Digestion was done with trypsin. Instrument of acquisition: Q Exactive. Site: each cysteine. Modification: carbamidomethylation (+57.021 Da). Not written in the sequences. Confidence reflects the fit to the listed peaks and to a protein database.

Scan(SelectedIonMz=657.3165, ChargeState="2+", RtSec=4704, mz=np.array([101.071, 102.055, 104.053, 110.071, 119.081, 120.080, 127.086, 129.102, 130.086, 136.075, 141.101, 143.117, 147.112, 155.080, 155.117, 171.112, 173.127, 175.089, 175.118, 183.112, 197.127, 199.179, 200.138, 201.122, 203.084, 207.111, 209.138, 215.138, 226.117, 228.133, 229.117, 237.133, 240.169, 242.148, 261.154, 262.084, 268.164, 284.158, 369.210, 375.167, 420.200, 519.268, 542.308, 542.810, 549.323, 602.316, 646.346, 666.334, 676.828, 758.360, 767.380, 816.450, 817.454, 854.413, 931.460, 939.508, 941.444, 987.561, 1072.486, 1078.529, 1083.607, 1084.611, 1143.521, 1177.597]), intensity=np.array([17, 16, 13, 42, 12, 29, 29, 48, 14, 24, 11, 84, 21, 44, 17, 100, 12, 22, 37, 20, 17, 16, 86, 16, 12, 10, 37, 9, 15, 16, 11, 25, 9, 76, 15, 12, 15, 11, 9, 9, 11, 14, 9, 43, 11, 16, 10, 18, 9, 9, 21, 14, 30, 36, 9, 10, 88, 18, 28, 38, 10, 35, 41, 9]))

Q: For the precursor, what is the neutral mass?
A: With 1.00728 as the proton mass, (m/z − 1.00728) × 2 = 1312.618 Da.

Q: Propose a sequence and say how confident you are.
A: AVAMSSTFVNMR
Conf.: probable, 90%

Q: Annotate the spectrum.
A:
y1 175.118
y3 420.200
y4 519.268
y5 666.334
y6 767.380
y7 854.413
y8 941.444
y9 1072.486
y10 1143.521
b2 171.112
b3 242.148
a2 143.117
immonium M 104.053
immonium F 120.080

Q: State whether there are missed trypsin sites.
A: No missed cleavages.

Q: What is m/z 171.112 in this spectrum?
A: The peak at m/z 171.112 is the ion b2, which here means the first 2 residues (AV), charge 1+.

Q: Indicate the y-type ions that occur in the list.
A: y1, y3, y4, y5, y6, y7, y8, y9 and y10.